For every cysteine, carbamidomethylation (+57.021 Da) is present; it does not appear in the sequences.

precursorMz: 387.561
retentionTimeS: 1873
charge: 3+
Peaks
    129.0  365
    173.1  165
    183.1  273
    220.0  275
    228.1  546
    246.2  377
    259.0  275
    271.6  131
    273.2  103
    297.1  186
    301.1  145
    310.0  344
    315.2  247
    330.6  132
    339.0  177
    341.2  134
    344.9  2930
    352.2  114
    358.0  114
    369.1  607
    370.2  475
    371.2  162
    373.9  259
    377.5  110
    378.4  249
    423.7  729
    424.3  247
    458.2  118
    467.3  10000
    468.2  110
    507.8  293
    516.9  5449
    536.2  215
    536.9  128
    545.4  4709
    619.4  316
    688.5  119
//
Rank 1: AGVSVKPFQ[+0.9840]VK
ID confidence: fairly high, 95%
PTMs: deamidation on Q9 | Calculated mass: 1159.6601 Da | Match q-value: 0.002 | Source protein: DNA topoisomerase 2-beta (TOP2B, Q02880) | Protein positions: 368-378 | Precursor neutral mass: 1159.661 Da
Peak labels: 129.0 b2 | 246.2 y2 | 315.2 b4 | 344.9 y9^3+ | 423.7 y7^2+ | 467.3 y8^2+ | 516.9 y9^2+ | 545.4 y10^2+ | 619.4 y5

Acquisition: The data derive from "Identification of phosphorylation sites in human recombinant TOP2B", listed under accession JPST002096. Sample organism: Homo sapiens. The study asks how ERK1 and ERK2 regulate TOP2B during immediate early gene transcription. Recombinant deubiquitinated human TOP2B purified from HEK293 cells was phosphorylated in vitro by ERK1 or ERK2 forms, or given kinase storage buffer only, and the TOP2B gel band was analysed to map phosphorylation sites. Conditions of this sample: strain: HEK293 (protein source); material: recombinant deubiquitinated TOP2B protein, gel band; method: nano C18 LC-MS/MS, LTQ-Orbitrap Velos Pro, CID top-10. The peptides come from proteins digested with trypsin. Precursors were fragmented using CID. Fragment m/z values are accurate only to about 0.5.